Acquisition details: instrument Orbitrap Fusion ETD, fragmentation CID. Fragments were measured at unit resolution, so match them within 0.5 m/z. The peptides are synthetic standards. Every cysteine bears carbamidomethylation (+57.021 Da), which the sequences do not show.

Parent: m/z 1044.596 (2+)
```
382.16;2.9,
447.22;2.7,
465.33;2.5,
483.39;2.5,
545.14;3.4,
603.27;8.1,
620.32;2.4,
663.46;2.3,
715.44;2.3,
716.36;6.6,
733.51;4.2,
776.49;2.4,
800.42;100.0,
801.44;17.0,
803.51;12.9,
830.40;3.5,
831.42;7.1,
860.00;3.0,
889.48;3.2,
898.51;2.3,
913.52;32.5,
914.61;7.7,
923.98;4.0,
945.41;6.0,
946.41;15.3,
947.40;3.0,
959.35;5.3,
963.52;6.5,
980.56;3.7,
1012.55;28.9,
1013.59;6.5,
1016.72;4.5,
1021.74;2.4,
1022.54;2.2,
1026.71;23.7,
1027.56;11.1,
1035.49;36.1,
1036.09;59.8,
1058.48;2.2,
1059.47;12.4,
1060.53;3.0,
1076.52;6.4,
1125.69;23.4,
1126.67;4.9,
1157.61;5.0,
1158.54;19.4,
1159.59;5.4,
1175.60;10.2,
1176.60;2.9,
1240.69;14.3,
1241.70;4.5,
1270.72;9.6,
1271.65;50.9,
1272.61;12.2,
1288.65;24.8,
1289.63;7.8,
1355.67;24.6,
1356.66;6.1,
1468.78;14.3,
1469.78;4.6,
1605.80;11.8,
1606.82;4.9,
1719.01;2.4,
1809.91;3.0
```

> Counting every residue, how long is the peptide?
The peptide is 19 residues long.

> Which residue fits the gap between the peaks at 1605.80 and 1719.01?
The observed gap, 113.21, agrees with the residue mass of leucine or isoleucine (L/I), 113.08.

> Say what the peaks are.
800.42 is y8, 913.52 is y9 +I, 1012.55 is y10 +V, 1125.69 is y11 +I, 1240.69 is y12 +D, 1355.67 is y13 +D, 1468.78 is y14 +L, 1605.80 is y15 +H, 803.51 is y15++, 1719.01 is y16 +I, 860.00 is y16++, 923.98 is y17++ +Q, 980.56 is y18++ +L, 483.39 is b4, 620.32 is b5 +H, 733.51 is b6 +L, 963.52 is b8 +DD, 1076.52 is b9 +I, 1175.60 is b10 +V, 1288.65 is b11 +I, 465.33 is b4-H2O, 603.27 is b5-NH3, 715.44 is b6-H2O, 716.36 is b6-NH3, 830.40 is b7-H2O, 831.42 is b7-NH3, 945.41 is b8-H2O, 946.41 is b8-NH3, 1058.48 is b9-H2O, 1059.47 is b9-NH3, 1157.61 is b10-H2O, 1158.54 is b10-NH3, 1270.72 is b11-H2O, 1271.65 is b11-NH3, 1809.91 is b17-NH3, 1035.49 is prec-H2O++, 801.44 is y8 iso1, 914.61 is y9 iso1, 947.40 is b8-NH3 iso1, 1013.59 is y10 iso1, 1060.53 is b9-NH3 iso1, 1126.67 is y11 iso1, 1159.59 is b10-NH3 iso1, 1176.60 is b10 iso1, 1241.70 is y12 iso1, 1272.61 is b11-NH3 iso1, 1289.63 is b11 iso1, 1356.66 is y13 iso1, 1469.78 is y14 iso1, 1606.82 is y15 iso1

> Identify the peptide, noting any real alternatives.
- QLQIHLDDIVIPSAAVISR: 0.99

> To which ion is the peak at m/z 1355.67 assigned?
Peak m/z 1355.67 -> y13: the last 13 residues (DDIVIPSAAVISR), charge 1+.

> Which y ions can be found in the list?
y8, y9, y10, y11, y12, y13, y14, y15, y16, y17 and y18.

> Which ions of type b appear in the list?
b4, b5, b6, b8, b9, b10 and b11.